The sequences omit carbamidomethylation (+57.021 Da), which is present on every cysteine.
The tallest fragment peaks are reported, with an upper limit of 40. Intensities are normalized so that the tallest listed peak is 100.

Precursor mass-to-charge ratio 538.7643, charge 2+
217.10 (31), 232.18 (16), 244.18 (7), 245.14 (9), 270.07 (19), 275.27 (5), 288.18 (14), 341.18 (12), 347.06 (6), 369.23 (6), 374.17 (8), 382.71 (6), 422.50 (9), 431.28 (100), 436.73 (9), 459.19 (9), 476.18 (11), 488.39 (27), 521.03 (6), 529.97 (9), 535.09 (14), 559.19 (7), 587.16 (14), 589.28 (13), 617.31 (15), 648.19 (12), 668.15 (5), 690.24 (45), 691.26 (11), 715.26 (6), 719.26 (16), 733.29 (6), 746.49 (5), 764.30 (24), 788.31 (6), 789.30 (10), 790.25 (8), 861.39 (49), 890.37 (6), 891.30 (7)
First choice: GETVTLEDGR [99%]
Mods: none | Elemental formula: C43H73N13O19 | Monoisotopic mass: 1075.5146 Da | Precursor mass error: -0.5 ppm | Protein: Ribonuclease Z (rnz, P54548) | Protein positions: 180-189 | Organism: Bacillus subtilis | Precursor neutral mass: 1075.514 Da | Stretches of unproven order: G1-E2, G9-R10
Fragment assignments: 690.24 y6; 488.39 b5; 270.07 b3-H2O; 232.18 y2; 288.18 b3; 589.28 y5; 691.26 y6 isotope; 476.18 y4; 789.30 y7; 459.19 y4-NH3; 529.97 p-H2O^2; 890.37 y8; 369.23 b4-H2O; 347.06 y3

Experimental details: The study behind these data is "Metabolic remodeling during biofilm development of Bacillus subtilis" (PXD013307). The sample comes from Bacillus subtilis subsp. subtilis NCIB 3610 = ATCC 6051 = DSM 10. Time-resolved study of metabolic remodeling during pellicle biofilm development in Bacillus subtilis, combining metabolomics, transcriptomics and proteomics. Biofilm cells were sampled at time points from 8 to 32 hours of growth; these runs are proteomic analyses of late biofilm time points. Sample details: strain: NCIB 3610; material: pellicle biofilm cells; time: 28 h. Digestion was done with trypsin. Dissociation method: HCD. Fragment masses are of low resolution, good to about 0.5 m/z.